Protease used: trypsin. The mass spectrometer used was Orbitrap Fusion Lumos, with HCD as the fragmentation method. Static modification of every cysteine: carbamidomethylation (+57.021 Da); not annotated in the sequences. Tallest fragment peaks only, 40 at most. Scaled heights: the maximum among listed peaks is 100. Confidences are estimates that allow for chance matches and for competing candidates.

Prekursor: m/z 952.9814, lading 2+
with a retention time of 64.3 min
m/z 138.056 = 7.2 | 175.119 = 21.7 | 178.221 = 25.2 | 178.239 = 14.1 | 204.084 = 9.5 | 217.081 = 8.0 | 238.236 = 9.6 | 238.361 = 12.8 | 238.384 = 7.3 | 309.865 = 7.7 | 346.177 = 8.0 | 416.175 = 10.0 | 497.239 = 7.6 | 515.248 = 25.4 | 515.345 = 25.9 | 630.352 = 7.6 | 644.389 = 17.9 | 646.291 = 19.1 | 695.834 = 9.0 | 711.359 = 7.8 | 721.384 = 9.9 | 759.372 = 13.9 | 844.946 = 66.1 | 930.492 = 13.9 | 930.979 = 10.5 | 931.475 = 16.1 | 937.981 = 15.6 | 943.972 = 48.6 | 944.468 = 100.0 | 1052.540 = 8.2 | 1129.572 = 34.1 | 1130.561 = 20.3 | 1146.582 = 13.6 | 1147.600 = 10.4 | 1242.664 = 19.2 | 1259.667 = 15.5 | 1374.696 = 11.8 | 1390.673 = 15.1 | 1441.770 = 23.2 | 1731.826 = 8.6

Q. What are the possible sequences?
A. SEVQAMLGQSTEELRAR (confidence 99%)

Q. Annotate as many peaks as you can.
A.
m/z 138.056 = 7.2 [unassigned] | 175.119 = 21.7 [y1] | 178.221 = 25.2 [unassigned] | 178.239 = 14.1 [unassigned] | 204.084 = 9.5 [unassigned] | 217.081 = 8.0 [b2] | 238.236 = 9.6 [unassigned] | 238.361 = 12.8 [unassigned] | 238.384 = 7.3 [unassigned] | 309.865 = 7.7 [unassigned] | 346.177 = 8.0 [unassigned] | 416.175 = 10.0 [unassigned] | 497.239 = 7.6 [b5-H2O] | 515.248 = 25.4 [b5] | 515.345 = 25.9 [y4] | 630.352 = 7.6 [unassigned] | 644.389 = 17.9 [y5] | 646.291 = 19.1 [b6] | 695.834 = 9.0 [unassigned] | 711.359 = 7.8 [unassigned] | 721.384 = 9.9 [unassigned] | 759.372 = 13.9 [b7] | 844.946 = 66.1 [y15(2+)] | 930.492 = 13.9 [unassigned] | 930.979 = 10.5 [unassigned] | 931.475 = 16.1 [unassigned] | 937.981 = 15.6 [unassigned] | 943.972 = 48.6 [precursor-H2O(2+)] | 944.468 = 100.0 [b9] | 1052.540 = 8.2 [unassigned] | 1129.572 = 34.1 [y10-NH3] | 1130.561 = 20.3 [unassigned] | 1146.582 = 13.6 [y10] | 1147.600 = 10.4 [unassigned] | 1242.664 = 19.2 [y11-NH3] | 1259.667 = 15.5 [y11] | 1374.696 = 11.8 [unassigned] | 1390.673 = 15.1 [unassigned] | 1441.770 = 23.2 [unassigned] | 1731.826 = 8.6 [unassigned]

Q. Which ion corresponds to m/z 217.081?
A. m/z 217.081, ion b2, the first 2 residues (SE), charge 1+.

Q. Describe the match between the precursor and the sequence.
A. The mass error is +3.2 ppm, as the calculated m/z is 952.9784.

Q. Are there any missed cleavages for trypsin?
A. 1 missed, following R15.

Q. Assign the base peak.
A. m/z 944.468 is identified as b9, representing the first 9 residues (SEVQAMLGQ), charge 1+.